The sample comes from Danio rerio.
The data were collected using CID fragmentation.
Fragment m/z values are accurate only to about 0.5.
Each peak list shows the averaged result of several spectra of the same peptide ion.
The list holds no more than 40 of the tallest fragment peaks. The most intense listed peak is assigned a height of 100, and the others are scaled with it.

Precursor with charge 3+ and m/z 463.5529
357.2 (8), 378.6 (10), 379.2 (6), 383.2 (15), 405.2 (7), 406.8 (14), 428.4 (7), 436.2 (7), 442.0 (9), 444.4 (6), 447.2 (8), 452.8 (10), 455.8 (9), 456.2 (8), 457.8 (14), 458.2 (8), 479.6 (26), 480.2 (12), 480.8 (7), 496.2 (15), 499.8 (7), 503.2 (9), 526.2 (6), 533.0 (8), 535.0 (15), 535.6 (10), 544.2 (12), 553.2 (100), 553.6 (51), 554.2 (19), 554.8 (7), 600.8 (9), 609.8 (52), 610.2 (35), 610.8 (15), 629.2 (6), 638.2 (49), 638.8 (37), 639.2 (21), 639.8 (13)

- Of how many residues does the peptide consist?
  12 residues in total.

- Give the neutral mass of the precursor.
  1387.637 Da; that is (m/z − 1.00728) times 3.

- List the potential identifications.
  IGIFSDDDDVHR
Confidence: 99%

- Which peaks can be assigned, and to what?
    526.2 y4+
  378.6 y6++
  436.2 y7++
  479.6 y8++
  553.2 y9++
  609.8 y10++
  638.2 y11++
  457.8 parent-H2O+++

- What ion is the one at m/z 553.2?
  The signal at m/z 553.2 is annotated y9++: the last 9 residues (FSDDDDVHR), charge 2+.

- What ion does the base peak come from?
  m/z 553.2 represents y9++, namely the last 9 residues (FSDDDDVHR), charge 2+.

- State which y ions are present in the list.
  y4, y6, y7, y8, y9, y10 and y11.